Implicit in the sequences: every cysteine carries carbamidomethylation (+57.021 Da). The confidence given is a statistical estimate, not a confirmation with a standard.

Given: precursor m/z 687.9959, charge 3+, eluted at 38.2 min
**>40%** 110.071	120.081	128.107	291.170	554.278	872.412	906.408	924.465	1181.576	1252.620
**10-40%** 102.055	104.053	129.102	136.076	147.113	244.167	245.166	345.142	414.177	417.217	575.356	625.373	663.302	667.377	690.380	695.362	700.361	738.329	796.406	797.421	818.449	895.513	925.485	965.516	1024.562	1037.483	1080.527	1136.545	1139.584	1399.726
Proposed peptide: [Acetyl]-LYGSEAFATDFQDSAAAKK
ID confidence: 0.99
Could also be: n/a
Molecular formula: C92H136N22O32 | Mass error: -1.6 ppm | Intensity explained: 52% | Cleavages seen: 10 of 18 | Protein: Alpha-1-antichymotrypsin (SERPINA3, P01011) | Position in protein: 160-178 | Taxon: Homo sapiens | Order not shown by the fragments: L1-Y2, G3-A6, S14-K18
Ion assignments: 128.107 -> a1, 120.081 -> immonium F, 872.412 -> y17(2+), 291.170 -> a2, 1181.576 -> y11, 1252.620 -> y12, 965.516 -> y9, 663.302 -> b6, 129.102 -> y1-H2O, 690.380 -> y7, 1080.527 -> y10, 136.076 -> immonium Y, 147.113 -> y1, 575.356 -> y6, 818.449 -> y8, 345.142 -> internal GSEA, 102.055 -> immonium E

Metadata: The analysed material came from Homo sapiens. The digesting enzyme was trypsin. Fragmentation method: HCD.